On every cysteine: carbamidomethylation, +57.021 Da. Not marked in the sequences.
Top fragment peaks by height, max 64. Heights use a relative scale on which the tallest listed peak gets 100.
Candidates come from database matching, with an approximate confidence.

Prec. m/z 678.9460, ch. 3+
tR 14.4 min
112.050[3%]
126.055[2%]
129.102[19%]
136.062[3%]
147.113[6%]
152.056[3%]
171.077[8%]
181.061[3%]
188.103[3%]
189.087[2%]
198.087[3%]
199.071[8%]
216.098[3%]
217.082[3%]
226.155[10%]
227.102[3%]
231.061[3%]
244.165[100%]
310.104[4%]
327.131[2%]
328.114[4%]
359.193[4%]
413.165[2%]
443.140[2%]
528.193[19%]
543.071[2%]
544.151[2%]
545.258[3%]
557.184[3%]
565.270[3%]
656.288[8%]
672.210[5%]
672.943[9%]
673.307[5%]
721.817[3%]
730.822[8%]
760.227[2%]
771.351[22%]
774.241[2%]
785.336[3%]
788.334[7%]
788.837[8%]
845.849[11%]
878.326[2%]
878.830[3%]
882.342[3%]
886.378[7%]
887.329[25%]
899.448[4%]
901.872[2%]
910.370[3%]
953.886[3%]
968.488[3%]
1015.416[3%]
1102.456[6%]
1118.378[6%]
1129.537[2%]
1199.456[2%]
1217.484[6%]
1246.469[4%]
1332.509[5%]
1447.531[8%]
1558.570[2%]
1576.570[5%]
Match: QSEDDDSETEKPEADDPK
Confidence: 0.99
Modifications: none; Formula: C80H123N21O41; Theoretical neutral mass: 2033.8185 Da; Precursor mass error: -1.2 ppm; Bond coverage: 13 of 17; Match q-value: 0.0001; Measured neutral mass: 2033.816 Da; Order not shown by the fragments: S7-E8, T9-E10, P12-E13, A14-D15
Fragment annotation:
m/z 129.102: y(1)-H2O
m/z 147.113: y(1)
m/z 188.103: a(2)
m/z 189.087: SE-CO internal
m/z 198.087: b(2)-H2O
m/z 199.071: b(2)-NH3
m/z 216.098: b(2)
m/z 217.082: SE internal
m/z 226.155: y(2)-H2O
m/z 227.102: PE internal
m/z 231.061: DD internal
m/z 244.165: y(2)
m/z 327.131: b(3)-H2O
m/z 328.114: b(3)-NH3
m/z 359.193: y(3)
m/z 413.165: PEAD internal
m/z 443.140: b(4)-NH3
m/z 528.193: PEADD internal
m/z 545.258: y(5)
m/z 557.184: b(5)-H2O
m/z 565.270: y(10) 2+
m/z 656.288: y(6)-H2O
m/z 672.210: b(6)-H2O
m/z 672.943: parent-H2O 3+
m/z 673.307: y(12) 2+
m/z 721.817: y(13)-H2O 2+
m/z 730.822: y(13) 2+
m/z 760.227: b(7)-NH3
m/z 771.351: y(7)
m/z 788.334: y(14) 2+
m/z 788.837: y(14) 2+ iso1
m/z 845.849: y(15) 2+
m/z 887.329: b(16)-H2O 2+
m/z 899.448: y(8)
m/z 910.370: y(16) 2+
m/z 953.886: y(17) 2+
m/z 1118.378: b(10)-H2O
m/z 1129.537: y(10)
m/z 1246.469: b(11)-H2O

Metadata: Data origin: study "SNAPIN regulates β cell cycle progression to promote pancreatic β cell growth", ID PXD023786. Sampled organism(s): Mus musculus. Experimental condition: strain: Min6; material: pancreatic beta cell line cells; treatment: anti-Flag pull-down; extract: Flag immunoprecipitation eluate. Proteolysis: trypsin. MS/MS on Orbitrap Fusion Lumos, fragmentation by HCD.